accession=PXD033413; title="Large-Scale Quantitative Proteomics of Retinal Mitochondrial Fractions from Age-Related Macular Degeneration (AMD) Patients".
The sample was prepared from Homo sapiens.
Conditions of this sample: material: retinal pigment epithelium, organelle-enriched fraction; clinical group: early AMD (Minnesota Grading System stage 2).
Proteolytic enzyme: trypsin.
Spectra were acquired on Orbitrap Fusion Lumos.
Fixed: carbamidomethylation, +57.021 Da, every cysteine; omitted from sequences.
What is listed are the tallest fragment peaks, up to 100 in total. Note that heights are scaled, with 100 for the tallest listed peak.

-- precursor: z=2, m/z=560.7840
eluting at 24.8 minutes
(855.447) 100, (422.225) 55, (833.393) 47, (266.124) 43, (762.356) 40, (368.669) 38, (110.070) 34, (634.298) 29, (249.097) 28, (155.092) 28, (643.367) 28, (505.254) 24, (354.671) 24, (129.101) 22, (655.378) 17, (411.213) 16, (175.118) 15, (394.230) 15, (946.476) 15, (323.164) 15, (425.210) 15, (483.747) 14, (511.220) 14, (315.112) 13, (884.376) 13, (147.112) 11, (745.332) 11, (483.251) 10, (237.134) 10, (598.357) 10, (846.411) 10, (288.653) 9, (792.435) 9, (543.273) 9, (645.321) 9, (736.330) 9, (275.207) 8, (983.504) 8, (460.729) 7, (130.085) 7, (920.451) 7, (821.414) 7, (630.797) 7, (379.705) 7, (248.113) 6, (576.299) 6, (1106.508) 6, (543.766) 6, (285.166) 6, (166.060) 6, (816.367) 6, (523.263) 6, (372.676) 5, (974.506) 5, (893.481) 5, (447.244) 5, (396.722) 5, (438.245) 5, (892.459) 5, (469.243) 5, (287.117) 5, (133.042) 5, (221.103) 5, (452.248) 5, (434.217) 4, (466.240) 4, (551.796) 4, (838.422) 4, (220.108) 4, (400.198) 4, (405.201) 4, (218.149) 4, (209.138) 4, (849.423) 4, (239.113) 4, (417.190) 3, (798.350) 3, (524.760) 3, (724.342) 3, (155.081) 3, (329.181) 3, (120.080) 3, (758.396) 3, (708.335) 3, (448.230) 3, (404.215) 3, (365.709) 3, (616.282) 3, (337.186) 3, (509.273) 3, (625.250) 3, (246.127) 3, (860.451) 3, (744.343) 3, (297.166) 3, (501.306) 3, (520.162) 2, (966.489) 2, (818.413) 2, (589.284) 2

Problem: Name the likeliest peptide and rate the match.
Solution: HQPDHAFLR
Conf.: near certain
Other contenders: none found

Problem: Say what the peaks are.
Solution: 110.07 (Imm-H); 120.08 (Imm-F); 175.12 (y1); 248.11 (b2-H2O); 249.10 (b2-NH3); 266.12 (b2); 379.71 (y6^2); 417.19 (b7^2); 483.25 (y8-H2O^2); 483.75 (y8-NH3^2); 643.37 (y5); 758.40 (y6); 838.42 (y7-NH3); 855.45 (y7); 966.49 (y8-NH3); 983.50 (y8)

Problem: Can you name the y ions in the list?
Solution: y1, y5, y6, y7 and y8.

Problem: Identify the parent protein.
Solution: Electrogenic sodium bicarbonate cotransporter 4 (SLC4A5, Q9BY07), residues 1002 to 1010.

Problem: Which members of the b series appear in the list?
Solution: b2 and b7.